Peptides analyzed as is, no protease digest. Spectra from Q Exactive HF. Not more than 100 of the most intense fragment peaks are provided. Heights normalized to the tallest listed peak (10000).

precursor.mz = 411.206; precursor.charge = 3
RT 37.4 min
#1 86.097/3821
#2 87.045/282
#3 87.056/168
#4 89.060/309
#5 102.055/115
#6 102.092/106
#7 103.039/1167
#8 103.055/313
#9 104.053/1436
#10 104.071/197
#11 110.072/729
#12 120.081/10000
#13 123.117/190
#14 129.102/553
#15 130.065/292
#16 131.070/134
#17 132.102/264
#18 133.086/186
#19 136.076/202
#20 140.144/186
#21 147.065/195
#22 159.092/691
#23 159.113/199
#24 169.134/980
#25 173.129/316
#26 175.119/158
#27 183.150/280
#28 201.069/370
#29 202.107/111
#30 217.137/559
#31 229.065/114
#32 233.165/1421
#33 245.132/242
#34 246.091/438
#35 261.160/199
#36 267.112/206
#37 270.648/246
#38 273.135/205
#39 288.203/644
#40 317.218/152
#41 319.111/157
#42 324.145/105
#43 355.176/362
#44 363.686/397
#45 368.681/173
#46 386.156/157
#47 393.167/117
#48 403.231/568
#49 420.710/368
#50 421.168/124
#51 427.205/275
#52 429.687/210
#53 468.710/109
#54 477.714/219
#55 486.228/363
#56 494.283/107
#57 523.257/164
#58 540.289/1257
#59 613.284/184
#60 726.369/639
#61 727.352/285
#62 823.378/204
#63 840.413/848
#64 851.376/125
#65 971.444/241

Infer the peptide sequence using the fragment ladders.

With m/z 411.206 and charge 3+, the precursor has a neutral mass of 1230.596 Da.

y series, read from the C-terminus, beginning at water plus a proton (19.018):
y1 132.102: +113.084 = L/I
y2 288.203: +156.101 = R
y3 403.231: +115.028 = D
y4 540.289: +137.058 = H
y5 726.369: +186.080 = W
y6 840.413: +114.044 = N
y7 971.444: +131.031 = M
Last y ion to whole peptide (MH+): 260.16 = a gap that could be F + L/I

So far the sequence reads (260.16 Da)MNWHDRL, with masses in place of the unread parts. I and L are not distinguished.

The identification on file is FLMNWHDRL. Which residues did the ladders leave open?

Gap 260.16 -> FL (260.152)
The whole peptide comes to 1230.597 Da, against 1230.596 measured.

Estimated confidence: 0.99
Labelled peaks:
m/z 132.102: y1
m/z 288.203: y2
m/z 403.231: y3
m/z 540.289: y4
m/z 270.648: y4^2
m/z 726.369: y5
m/z 363.686: y5^2
m/z 840.413: y6
m/z 420.710: y6^2
m/z 971.444: y7
m/z 486.228: y7^2
m/z 261.160: b2
m/z 523.257: y4-17
m/z 355.176: y5-17^2
m/z 823.378: y6-17
m/z 477.714: y7-17^2
m/z 233.165: a2
m/z 217.137: int. LM-28
m/z 245.132: int. LM
m/z 246.091: int. MN
m/z 324.145: int. WH
m/z 86.097: immonium L/I
m/z 87.056: immonium N
m/z 104.053: immonium M
m/z 110.072: immonium H
m/z 120.081: immonium F
m/z 159.092: immonium W